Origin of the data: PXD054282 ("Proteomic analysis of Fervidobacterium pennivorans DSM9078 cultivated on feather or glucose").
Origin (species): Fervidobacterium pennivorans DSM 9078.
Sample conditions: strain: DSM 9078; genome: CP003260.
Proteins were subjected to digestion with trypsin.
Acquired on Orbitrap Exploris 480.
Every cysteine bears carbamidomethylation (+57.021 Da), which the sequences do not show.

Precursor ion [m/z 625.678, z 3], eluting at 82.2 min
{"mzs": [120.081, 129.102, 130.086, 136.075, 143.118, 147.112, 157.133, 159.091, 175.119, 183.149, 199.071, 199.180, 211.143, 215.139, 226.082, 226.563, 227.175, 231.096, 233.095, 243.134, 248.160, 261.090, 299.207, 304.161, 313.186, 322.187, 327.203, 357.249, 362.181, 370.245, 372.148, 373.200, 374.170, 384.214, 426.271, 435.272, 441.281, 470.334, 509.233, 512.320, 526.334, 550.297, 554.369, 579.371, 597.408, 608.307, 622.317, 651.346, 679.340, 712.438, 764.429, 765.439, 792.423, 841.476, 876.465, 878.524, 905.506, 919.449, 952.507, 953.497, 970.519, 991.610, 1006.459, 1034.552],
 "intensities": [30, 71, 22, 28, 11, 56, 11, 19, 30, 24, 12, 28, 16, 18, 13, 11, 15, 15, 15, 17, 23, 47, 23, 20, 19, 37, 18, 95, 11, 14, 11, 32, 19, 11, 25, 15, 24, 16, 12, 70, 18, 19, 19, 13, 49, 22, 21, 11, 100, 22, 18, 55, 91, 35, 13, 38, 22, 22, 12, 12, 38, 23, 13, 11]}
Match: ALHIDEILEENQLPIK
Chance of being right: 99%
Modified residues: none; Formula: C84H139N21O27; Intensity explained: 43%; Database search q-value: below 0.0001; From protein: Serine--tRNA ligase (serS, H9U9M1); Neutral mass: 1874.012 Da; Cleavage: one end was not made by the enzyme
Assignments:
- 129.10: y1-H2O
- 130.09: y1-NH3
- 147.11: y1
- 157.13: a2
- 322.19: b3
- 357.25: y3
- 372.15: ENQ internal
- 435.27: b4
- 470.33: y4
- 550.30: b5
- 651.35: a6
- 679.34: b6
- 712.44: y6
- 764.43: a7
- 792.42: b7
- 841.48: y7
- 905.51: b8
- 952.51: y8-H2O
- 953.50: y8-NH3
- 970.52: y8
- 1034.55: b9